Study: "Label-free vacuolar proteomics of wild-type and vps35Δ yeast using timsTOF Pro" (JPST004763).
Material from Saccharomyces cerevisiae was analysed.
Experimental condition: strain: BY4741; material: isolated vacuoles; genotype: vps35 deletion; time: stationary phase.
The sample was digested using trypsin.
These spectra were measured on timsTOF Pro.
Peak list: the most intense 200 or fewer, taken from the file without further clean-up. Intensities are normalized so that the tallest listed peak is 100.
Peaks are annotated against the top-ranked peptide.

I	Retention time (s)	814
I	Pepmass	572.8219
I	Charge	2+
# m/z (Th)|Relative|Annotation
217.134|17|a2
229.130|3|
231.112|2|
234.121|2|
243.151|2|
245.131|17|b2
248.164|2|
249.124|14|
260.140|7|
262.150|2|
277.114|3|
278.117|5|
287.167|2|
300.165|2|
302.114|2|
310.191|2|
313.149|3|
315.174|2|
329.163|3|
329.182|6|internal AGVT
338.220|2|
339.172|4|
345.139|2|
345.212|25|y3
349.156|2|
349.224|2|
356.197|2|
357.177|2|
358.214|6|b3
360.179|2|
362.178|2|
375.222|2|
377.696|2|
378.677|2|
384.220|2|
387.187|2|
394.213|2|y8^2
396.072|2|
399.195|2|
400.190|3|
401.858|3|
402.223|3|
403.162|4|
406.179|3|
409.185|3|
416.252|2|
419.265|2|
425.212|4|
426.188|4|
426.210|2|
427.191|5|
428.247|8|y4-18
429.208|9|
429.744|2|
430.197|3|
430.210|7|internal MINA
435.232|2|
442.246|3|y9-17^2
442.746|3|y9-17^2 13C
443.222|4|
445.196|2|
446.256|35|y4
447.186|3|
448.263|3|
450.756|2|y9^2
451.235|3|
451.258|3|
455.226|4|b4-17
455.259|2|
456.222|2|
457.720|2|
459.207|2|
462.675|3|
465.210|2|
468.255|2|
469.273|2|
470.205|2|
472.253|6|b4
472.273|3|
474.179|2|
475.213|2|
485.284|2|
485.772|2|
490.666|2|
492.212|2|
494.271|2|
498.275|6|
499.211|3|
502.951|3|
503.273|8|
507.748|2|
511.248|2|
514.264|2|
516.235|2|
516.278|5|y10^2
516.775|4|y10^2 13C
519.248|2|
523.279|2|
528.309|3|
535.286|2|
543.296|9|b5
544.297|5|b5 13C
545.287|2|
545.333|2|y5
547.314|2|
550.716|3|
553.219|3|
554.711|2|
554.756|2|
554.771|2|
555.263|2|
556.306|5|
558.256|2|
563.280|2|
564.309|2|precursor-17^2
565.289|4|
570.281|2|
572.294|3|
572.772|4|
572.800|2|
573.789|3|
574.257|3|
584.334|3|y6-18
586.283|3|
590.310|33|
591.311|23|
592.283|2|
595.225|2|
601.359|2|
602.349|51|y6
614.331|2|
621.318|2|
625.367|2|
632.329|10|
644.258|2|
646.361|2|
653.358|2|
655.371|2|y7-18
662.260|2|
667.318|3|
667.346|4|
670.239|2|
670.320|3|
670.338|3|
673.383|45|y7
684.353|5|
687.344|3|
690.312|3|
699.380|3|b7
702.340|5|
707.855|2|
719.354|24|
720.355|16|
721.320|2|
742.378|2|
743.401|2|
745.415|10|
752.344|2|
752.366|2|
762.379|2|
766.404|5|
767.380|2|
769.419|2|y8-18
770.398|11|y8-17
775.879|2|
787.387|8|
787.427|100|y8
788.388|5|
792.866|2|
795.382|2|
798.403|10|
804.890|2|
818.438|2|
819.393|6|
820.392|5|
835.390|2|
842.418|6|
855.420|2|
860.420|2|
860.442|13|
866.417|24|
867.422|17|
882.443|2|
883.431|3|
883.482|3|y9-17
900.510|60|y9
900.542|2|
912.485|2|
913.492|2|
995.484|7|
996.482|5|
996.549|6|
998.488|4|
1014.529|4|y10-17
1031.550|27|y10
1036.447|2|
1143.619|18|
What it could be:
  IMINAGVTPTK	99%
PTMs: none
Formula: C50H89N13O15S
Monoisotopic mass: 1143.6322 Da
Intensity explained: 43%
Bonds covered: 8 of 10
Protein: Phospholipid-transporting ATPase DNF2 (DNF2, Q12675)
Protein positions: 576-586
Taxon: Saccharomyces cerevisiae
Observed mass: 1143.629 Da